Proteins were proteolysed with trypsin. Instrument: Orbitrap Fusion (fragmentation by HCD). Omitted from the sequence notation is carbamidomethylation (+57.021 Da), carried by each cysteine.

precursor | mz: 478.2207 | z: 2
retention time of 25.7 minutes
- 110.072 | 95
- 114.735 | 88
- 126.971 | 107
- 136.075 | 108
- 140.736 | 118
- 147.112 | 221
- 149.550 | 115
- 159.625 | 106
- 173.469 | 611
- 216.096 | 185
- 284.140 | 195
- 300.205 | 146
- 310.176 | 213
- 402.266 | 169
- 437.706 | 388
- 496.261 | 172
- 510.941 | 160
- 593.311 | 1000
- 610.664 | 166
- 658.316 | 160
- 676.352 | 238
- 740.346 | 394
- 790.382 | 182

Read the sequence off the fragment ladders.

The precursor has m/z 478.2207 and charge 2+, which gives a neutral mass of 954.427 Da.

y fragments, read from the C-terminus, starting with one water and one proton (19.018):
y1 147.112: +128.094 = K
y2 310.176: +163.064 = Y
y3 496.261: +186.085 = W
y4 593.311: +97.050 = P
y5 740.346: +147.035 = M(+15.99)
Remaining mass between the last y ion and MH+: 215.09 = possibly N + T, or Q + S (order not shown)

Reading, N- to C-terminus: [215.09]M(+15.99)PWYK (unresolved stretches are given as masses).

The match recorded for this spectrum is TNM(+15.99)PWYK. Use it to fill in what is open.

TN weighs 215.091, for the gap of 215.09.
Peptide mass: 954.427 Da (calculated).

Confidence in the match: near certain, 99%
Annotation: y1 (147.11), y2 (310.18), y3 (496.26), y4 (593.31), y5 (740.35), b2 (216.10), internal-PW (284.14), immonium Y (136.08)